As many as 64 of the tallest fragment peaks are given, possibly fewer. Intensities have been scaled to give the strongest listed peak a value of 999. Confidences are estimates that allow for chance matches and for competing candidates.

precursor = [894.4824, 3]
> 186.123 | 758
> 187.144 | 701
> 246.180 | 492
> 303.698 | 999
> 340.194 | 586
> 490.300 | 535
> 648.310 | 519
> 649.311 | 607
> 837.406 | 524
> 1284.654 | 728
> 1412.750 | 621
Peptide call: GKATIEDAEQLLKDVNYFGVMLVK, probability 0.60; or anything else, probability 0.40
Neutral mass: 2680.425 Da
Annotated peaks: y(2)+ +VK 246.180, y(4)+ +ML 490.300, y(11)+ 1284.654, y(12)+ +K 1412.750, b(2)+ +GK 186.123, b(4)-H2O+ 340.194

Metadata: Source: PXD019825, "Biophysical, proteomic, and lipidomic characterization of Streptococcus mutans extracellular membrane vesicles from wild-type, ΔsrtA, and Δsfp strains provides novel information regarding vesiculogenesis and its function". The sample originates from Streptococcus mutans serotype C. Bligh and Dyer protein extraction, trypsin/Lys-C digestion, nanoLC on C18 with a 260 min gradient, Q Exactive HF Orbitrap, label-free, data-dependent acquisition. Sample conditions: material: cytoplasmic membrane; medium: Terleckyj defined medium; genotype: srtA deletion. Digestion protease: trypsin. The mass spectrometer was Q Exactive HF.